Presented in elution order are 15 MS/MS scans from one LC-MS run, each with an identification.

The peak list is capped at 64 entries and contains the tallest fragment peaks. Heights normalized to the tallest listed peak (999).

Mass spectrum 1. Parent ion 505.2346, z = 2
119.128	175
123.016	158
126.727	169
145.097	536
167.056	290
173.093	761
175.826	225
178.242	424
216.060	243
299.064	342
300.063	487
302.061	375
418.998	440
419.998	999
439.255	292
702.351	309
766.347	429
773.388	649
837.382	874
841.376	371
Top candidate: TAASDIEM(ox)R (fairly high)
Intensity explained: 30% | Organism: Caenorhabditis elegans | Precursor neutral mass: 1008.455 Da
Explained peaks: a2 at 145.097, b2 at 173.093, y6 at 766.347, y7 at 837.382

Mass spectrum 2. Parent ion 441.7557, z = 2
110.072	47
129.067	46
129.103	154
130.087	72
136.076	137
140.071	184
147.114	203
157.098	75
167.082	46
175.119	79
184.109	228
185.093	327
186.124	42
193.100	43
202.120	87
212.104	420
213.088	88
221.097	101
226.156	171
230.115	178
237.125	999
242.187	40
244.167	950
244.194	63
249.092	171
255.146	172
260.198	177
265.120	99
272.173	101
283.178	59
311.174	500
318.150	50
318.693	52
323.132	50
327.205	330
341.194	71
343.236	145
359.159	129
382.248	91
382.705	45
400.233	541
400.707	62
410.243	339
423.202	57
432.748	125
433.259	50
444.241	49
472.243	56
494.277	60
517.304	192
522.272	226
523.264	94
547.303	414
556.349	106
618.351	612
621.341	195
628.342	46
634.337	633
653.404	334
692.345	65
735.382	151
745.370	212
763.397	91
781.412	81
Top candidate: QTPNVVPK (high)
Intensity explained: 39% | Organism: Caenorhabditis elegans | Precursor neutral mass: 881.497 Da
Explained peaks: y1-H2O at 129.103, y1-NH3 at 130.087, y1 at 147.114, a2 at 202.120, b2-H2O at 212.104, b2-NH3 at 213.088, y2-H2O at 226.156, b2 at 230.115, y2 at 244.167, int PNV at 311.174, y6-NH3++ at 318.693, y6++ at 327.205, y3 at 343.236, int PNVV at 410.243, b4-H2O at 423.202, b5-H2O at 522.272, y5 at 556.349, b6-H2O at 621.341, y6 at 653.404
Another precursor seems to contribute: M(ox)TSFGAPR (2+, m/z 441.71): y1 at 175.119, b2 at 249.092, y2 at 272.173, y4 at 400.233, y5 at 547.303, y6 at 634.337, y7 at 735.382

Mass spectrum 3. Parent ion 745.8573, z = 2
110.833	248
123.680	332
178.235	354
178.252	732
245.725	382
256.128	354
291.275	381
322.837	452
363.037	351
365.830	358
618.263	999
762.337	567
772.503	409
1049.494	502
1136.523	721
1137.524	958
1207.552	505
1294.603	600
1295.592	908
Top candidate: VPSASSSIESNEQR (fairly high)
Intensity explained: 38% | Organism: Caenorhabditis elegans | Precursor neutral mass: 1489.700 Da
Explained peaks: y6 at 762.337, y9 at 1049.494, y10 at 1136.523, y10 isotope at 1137.524, y11 at 1207.552, y12 at 1294.603

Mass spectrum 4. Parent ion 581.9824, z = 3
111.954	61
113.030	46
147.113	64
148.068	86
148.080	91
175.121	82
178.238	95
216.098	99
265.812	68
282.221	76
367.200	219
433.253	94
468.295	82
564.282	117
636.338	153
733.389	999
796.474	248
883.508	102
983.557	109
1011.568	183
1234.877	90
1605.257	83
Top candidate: RPLTISQSQPTASTTR (fairly high)
Intensity explained: 70% | Organism: Caenorhabditis elegans | Precursor neutral mass: 1742.925 Da
Explained peaks: y1 at 175.121, int SQ at 216.098, y7++ at 367.200, b8-H2O++ at 433.253, b4 at 468.295, y6 at 636.338, y7 at 733.389, b7 at 796.474, b8 at 883.508, b9 at 1011.568

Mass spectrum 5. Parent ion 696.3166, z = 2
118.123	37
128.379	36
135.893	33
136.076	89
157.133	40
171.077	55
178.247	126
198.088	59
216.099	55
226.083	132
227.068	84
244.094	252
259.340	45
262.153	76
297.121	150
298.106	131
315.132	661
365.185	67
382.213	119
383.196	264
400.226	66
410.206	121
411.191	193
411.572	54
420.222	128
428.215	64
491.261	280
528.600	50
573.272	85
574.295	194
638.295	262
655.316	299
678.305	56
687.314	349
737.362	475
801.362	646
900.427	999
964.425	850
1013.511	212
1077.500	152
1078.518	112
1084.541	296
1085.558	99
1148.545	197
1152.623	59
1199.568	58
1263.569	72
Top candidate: QDAIYYM(ox)AGTSR (high)
Intensity explained: 81% | Organism: Caenorhabditis elegans | Precursor neutral mass: 1390.619 Da
Explained peaks: Imm-Y at 136.076, a2 at 216.099, b2-H2O at 226.083, b2-NH3 at 227.068, b2 at 244.094, y2 at 262.153, b3-H2O at 297.121, b3-NH3 at 298.106, b3 at 315.132, b4-H2O at 410.206, b4-NH3 at 411.191, y4 at 420.222, b4 at 428.215, y5 at 491.261, b5-H2O at 573.272, y6-CH4SO at 574.295, y6 at 638.295, p-H2O++ at 687.314, y7-CH4SO at 737.362, y7 at 801.362, y8-CH4SO at 900.427, y8 at 964.425, y9-CH4SO at 1013.511, y9 at 1077.500, y10-CH4SO at 1084.541, y10 at 1148.545, y11-CH4SO at 1199.568, y11 at 1263.569

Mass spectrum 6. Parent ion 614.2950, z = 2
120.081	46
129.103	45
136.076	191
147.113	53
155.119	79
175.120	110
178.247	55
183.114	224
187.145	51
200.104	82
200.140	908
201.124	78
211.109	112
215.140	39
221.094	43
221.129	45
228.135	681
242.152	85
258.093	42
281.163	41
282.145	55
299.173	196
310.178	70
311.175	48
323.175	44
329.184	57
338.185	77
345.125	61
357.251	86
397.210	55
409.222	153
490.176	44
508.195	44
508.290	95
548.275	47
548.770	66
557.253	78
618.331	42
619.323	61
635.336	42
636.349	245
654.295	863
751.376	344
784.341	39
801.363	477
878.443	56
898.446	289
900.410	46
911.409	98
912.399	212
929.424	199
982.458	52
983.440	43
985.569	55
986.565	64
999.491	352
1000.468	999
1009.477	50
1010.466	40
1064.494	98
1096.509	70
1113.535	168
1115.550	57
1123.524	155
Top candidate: NLAQFPC(cam)SYK (high)
Intensity explained: 64% | Organism: Caenorhabditis elegans | Precursor neutral mass: 1226.575 Da
Explained peaks: Imm-F at 120.081, y1-H2O at 129.103, Imm-Y at 136.076, y1 at 147.113, int AQ at 200.104, a2 at 200.140, b2-NH3 at 211.109, b2 at 228.135, int PC(cam) at 258.093, b3-H2O at 281.163, b3-NH3 at 282.145, b3 at 299.173, y2 at 310.178, int PC(cam)S at 345.125, y3 at 397.210, b4-H2O at 409.222, y9-H2O++ at 548.275, y5 at 654.295, y6-NH3 at 784.341, y6 at 801.363, b8-H2O at 900.410, y7-H2O at 911.409, y7-NH3 at 912.399, y7 at 929.424, y8-H2O at 982.458, y8-NH3 at 983.440, y8 at 1000.468, y9-NH3 at 1096.509, y9 at 1113.535
Another precursor seems to contribute: INTFDQVAYR (2+, m/z 613.81): y1 at 175.120, b3 at 329.184, y2 at 338.185, y4 at 508.290, y5 at 636.349, y6 at 751.376, y7 at 898.446, y8 at 999.491

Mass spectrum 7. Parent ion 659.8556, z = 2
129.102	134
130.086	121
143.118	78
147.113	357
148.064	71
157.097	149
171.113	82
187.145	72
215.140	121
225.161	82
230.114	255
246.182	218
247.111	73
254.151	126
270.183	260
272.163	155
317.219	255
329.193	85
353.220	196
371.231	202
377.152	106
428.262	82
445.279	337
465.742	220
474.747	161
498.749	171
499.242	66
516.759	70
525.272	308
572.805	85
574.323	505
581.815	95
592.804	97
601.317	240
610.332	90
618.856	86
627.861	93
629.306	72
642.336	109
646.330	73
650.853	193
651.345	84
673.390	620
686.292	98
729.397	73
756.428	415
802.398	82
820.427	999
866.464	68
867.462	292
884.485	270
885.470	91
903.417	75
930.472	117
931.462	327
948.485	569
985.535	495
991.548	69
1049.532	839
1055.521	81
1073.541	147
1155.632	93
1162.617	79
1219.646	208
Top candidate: VGLTQM(ox)VEQAVK (high)
Intensity explained: 85% | Organism: Caenorhabditis elegans | Precursor neutral mass: 1317.697 Da
Explained peaks: a2 at 129.102, y1-NH3 at 130.086, int GL-CO at 143.118, y1 at 147.113, b2 at 157.097, int GL at 171.113, int LT-CO at 187.145, int LT at 215.140, int TQ at 230.114, y2 at 246.182, int M(ox)V at 247.111, int GLT-H2O at 254.151, b3 at 270.183, int GLT at 272.163, y3 at 317.219, b4-H2O at 353.220, b4 at 371.231, int TQM(ox) at 377.152, y4 at 445.279, y8-H2O++ at 465.742, y8++ at 474.747, y9-NH3++ at 516.759, y9++ at 525.272, y10-H2O++ at 572.805, y5 at 574.323, y10++ at 581.815, y11-H2O++ at 601.317, p-CH4SO++ at 627.861, b6-NH3 at 629.306, b6 at 646.330, p-H2O++ at 650.853, p-NH3++ at 651.345, y6 at 673.390, y7-CH4SO at 756.428, y7 at 820.427, y8-CH4SO at 884.485, y8-H2O at 930.472, y8-NH3 at 931.462, y8 at 948.485, y9-CH4SO at 985.535, y9 at 1049.532, b10-H2O at 1055.521, b10 at 1073.541, y10 at 1162.617, y11 at 1219.646

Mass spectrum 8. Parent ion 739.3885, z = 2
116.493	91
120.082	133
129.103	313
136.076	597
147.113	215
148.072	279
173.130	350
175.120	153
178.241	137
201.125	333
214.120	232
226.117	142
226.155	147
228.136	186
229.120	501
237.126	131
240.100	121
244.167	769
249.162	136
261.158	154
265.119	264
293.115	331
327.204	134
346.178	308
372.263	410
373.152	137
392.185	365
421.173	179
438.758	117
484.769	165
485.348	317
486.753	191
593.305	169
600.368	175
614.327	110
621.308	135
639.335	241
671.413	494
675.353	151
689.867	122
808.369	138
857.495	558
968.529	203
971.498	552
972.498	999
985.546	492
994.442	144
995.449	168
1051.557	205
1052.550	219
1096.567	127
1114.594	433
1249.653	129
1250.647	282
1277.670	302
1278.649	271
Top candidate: VTYEQWADIKPK (high)
Intensity explained: 58% | Organism: Caenorhabditis elegans | Precursor neutral mass: 1476.762 Da
Explained peaks: y1-H2O at 129.103, Imm-Y at 136.076, y1 at 147.113, a2 at 173.130, b2 at 201.125, y2-H2O at 226.155, int DI at 229.120, int TY-CO at 237.126, y2 at 244.167, int TY at 265.119, int YE at 293.115, y6-H2O++ at 327.204, b3-H2O at 346.178, y3 at 372.263, int WAD at 373.152, int YEQ at 421.173, y8-NH3++ at 484.769, y4 at 485.348, y5 at 600.368, y10++ at 639.335, y6 at 671.413, y11++ at 689.867, y7 at 857.495, y8-NH3 at 968.529, y8 at 985.546, y9 at 1114.594, y10 at 1277.670

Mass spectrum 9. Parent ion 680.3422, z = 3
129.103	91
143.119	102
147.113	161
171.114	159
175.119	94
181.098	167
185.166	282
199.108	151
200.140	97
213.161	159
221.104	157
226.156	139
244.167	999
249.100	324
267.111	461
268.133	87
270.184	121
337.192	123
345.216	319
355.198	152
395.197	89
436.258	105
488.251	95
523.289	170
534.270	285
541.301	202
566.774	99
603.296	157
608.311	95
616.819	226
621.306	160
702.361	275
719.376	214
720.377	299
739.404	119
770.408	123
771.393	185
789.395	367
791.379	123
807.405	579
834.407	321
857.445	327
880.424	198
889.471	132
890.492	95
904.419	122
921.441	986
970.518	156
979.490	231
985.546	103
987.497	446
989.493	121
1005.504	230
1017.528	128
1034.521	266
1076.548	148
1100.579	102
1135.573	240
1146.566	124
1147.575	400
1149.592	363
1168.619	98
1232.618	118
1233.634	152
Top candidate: EHPGLSVSPTLSDNM(ox)LTPK (high)
Intensity explained: 67% | Organism: Caenorhabditis elegans | Precursor neutral mass: 2038.005 Da
Explained peaks: y1-H2O at 129.103, int GL-CO at 143.119, y1 at 147.113, int GL at 171.114, int PT-H2O at 181.098, int PT at 199.108, y2-H2O at 226.156, y2 at 244.167, b2-H2O at 249.100, b2 at 267.111, y3 at 345.216, int PGLS at 355.198, b8-H2O++ at 395.197, b5 at 534.270, int PGLSVS at 541.301, b6-H2O at 603.296, y11++ at 616.819, b6 at 621.306, b7-H2O at 702.361, y6 at 719.376, b7 at 720.377, y7-CH4SO at 770.408, b8-H2O at 789.395, b8 at 807.405, y7 at 834.407, y8-CH4SO at 857.445, y8-NH3 at 904.419, y8 at 921.441, b10-H2O at 987.497, b10 at 1005.504, y9 at 1034.521, b11-H2O at 1100.579, y10 at 1135.573, y11 at 1232.618

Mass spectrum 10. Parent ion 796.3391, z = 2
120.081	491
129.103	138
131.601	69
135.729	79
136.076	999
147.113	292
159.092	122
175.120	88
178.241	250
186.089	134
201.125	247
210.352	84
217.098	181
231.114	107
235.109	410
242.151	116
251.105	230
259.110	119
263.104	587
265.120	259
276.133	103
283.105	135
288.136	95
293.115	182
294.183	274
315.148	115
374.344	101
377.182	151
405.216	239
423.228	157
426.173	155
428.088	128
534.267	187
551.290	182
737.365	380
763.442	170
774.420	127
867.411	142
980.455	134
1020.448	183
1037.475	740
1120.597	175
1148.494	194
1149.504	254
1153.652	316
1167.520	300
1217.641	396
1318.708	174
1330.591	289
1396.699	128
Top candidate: FDYEGNEWQEFK (high)
Intensity explained: 56% | Precursor neutral mass: 1590.664 Da
Explained peaks: Imm-F at 120.081, y1-H2O at 129.103, Imm-Y at 136.076, y1 at 147.113, Imm-W at 159.092, a2 at 235.109, b2 at 263.104, int YE-CO at 265.120, int YE at 293.115, y2 at 294.183, int WQ at 315.148, y3-H2O at 405.216, y3 at 423.228, b3 at 426.173, y4 at 551.290, y5 at 737.365, y7 at 980.455, y8-NH3 at 1020.448, y8 at 1037.475, y9-NH3 at 1149.504

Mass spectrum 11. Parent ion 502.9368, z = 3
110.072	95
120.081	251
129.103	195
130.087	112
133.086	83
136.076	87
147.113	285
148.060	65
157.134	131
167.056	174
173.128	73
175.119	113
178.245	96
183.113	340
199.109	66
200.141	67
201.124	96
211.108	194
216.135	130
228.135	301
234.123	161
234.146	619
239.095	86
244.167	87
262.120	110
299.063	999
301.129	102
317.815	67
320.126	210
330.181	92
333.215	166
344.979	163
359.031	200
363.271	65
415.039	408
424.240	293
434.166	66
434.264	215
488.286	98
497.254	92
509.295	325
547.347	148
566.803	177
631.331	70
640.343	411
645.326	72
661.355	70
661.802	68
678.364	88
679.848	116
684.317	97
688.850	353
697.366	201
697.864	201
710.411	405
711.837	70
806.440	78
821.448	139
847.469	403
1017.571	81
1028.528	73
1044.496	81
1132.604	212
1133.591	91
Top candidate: LNFDGLHYLTVSK (high)
Intensity explained: 63% | Organism: Caenorhabditis elegans | Precursor neutral mass: 1505.789 Da
Explained peaks: Imm-H at 110.072, Imm-F at 120.081, y1-H2O at 129.103, y1-NH3 at 130.087, Imm-Y at 136.076, y1 at 147.113, int TV-CO at 173.128, int TV-H2O at 183.113, a2 at 200.141, int TV at 201.124, b2-NH3 at 211.108, y2-H2O at 216.135, b2 at 228.135, int NF-CO at 234.123, y2 at 234.146, int NF at 262.120, int HY at 301.129, int FDG at 320.126, y3 at 333.215, y7++ at 424.240, int NFDG at 434.166, y4 at 434.264, y9++ at 509.295, y5 at 547.347, y10++ at 566.803, y11-H2O++ at 631.331, y11++ at 640.343, y12-NH3++ at 688.850, y12++ at 697.366, y12++ isotope at 697.864, y6 at 710.411, y7 at 847.469, y9 at 1017.571, y10 at 1132.604

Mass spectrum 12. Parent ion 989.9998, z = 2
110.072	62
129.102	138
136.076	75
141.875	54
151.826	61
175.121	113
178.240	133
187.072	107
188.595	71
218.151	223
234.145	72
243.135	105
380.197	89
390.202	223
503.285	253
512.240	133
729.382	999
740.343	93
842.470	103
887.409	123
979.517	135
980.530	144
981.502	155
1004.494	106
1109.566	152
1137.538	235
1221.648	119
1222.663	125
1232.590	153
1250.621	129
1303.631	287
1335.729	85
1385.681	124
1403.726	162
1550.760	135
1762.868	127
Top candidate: GELTDELLEHIPELGDAK (fairly high)
Intensity explained: 59% | Organism: Caenorhabditis elegans | Precursor neutral mass: 1977.985 Da
Explained peaks: Imm-H at 110.072, y1-H2O at 129.102, b2 at 187.072, y2 at 218.151, int EL at 243.135, int LEH at 380.197, y4 at 390.202, y5 at 503.285, int PELGD at 512.240, y7 at 729.382, b7-H2O at 740.343, y8 at 842.470, y9 at 979.517, p-NH3++ at 981.502, b10 at 1137.538, y11 at 1221.648, b11 at 1250.621

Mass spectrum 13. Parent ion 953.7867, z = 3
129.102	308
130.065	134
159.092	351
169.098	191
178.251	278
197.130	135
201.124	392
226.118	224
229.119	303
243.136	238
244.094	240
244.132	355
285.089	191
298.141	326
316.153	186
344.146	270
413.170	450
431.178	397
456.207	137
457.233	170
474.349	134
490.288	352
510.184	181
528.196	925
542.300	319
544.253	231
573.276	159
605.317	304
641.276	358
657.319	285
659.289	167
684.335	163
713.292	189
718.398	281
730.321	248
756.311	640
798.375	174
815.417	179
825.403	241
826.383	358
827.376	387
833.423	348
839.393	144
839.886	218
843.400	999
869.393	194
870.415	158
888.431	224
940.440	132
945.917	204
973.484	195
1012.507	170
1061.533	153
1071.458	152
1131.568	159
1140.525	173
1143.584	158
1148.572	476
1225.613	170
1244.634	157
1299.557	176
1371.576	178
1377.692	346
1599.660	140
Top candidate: WDGKDGALPAEDDIDLSDIDLDKTEL (fairly high)
Intensity explained: 47% | Organism: Caenorhabditis elegans | Precursor neutral mass: 2858.338 Da
Explained peaks: Imm-W at 159.092, y2-H2O at 243.136, int DGA at 244.094, int PAE at 298.141, int DDI at 344.146, int DLSD at 431.178, y4 at 490.288, int PAEDD at 528.196, y5 at 605.317, b6-H2O at 641.276, b6 at 659.289, b7-NH3 at 713.292, y6 at 718.398, b7 at 730.321, y7-H2O at 815.417, b8-H2O at 825.403, b8-NH3 at 826.383, y7 at 833.423, b8 at 843.400, b9 at 940.440, y9 at 1061.533, b20++ at 1071.458, b11 at 1140.525, y10 at 1148.572, y11-NH3 at 1244.634

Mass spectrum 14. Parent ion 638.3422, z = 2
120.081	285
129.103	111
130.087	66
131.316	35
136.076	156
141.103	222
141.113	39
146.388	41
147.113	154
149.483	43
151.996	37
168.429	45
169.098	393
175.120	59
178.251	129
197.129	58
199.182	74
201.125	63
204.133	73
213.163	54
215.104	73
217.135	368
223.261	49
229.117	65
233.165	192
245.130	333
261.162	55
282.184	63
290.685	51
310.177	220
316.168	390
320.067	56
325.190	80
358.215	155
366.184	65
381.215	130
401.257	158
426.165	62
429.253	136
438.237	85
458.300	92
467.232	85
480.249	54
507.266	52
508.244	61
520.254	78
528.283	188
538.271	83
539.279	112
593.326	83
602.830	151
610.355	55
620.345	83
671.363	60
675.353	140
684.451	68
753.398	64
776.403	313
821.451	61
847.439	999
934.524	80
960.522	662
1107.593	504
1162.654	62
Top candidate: APFIATFFAYK (high)
Intensity explained: 73% | Organism: Caenorhabditis elegans | Precursor neutral mass: 1274.670 Da
Explained peaks: Imm-F at 120.081, y1-H2O at 129.103, y1-NH3 at 130.087, Imm-Y at 136.076, a2 at 141.103, y1 at 147.113, b2 at 169.098, int PF-CO at 217.135, int FI-CO at 233.165, int PF at 245.130, int FI at 261.162, y2 at 310.177, b3 at 316.168, int PFI at 358.215, int FFA at 366.184, y3 at 381.215, a4 at 401.257, b4 at 429.253, int ATFF at 467.232, y4 at 528.283, y10++ at 602.830, y5 at 675.353, y6 at 776.403, y7 at 847.439, y8 at 960.522, y9 at 1107.593

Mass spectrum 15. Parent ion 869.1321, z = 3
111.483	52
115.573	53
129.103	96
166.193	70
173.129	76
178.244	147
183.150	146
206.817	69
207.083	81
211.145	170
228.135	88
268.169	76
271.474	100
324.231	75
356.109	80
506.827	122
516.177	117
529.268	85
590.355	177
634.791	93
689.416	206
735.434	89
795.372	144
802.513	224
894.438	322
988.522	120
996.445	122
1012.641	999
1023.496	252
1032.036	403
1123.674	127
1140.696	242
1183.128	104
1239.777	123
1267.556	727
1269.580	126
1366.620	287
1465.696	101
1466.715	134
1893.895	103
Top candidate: KGYVTDMVEEDVVQPLLVTASAIK (fairly high)
Intensity explained: 67% | Organism: Caenorhabditis elegans | Precursor neutral mass: 2604.374 Da
Explained peaks: y1-H2O at 129.103, int PL-CO at 183.150, int PL at 211.145, int VQ at 228.135, int PLL at 324.231, y10++ at 506.827, y6 at 590.355, y7 at 689.416, b7 at 795.372, y8 at 802.513, b8 at 894.438, y10 at 1012.641, b9 at 1023.496, y11-NH3 at 1123.674, y11 at 1140.696, y12 at 1239.777, b11 at 1267.556, b12 at 1366.620, b13 at 1465.696

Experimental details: Species sampled: Caenorhabditis elegans. The study asks how two protective Pseudomonas isolates from the natural C. elegans microbiota change the host proteome. Wild-type worms were raised on peptone-free medium plates with lawns of P. lurida MYb11, P. fluorescens MYb115 or the control E. coli OP50, and were harvested as young adults, with four biological replicates per diet. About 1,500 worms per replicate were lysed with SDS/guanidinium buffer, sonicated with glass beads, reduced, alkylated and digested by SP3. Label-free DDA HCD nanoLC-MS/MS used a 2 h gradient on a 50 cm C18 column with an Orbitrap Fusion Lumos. Experimental condition: material: whole body; genotype: wild type; treatment: Pseudomonas lurida MYb11; time: 12 h post L4 (young adult); medium: peptone-free medium plates. The proteins had been digested by trypsin. MS/MS on Orbitrap Fusion Lumos, fragmentation by HCD.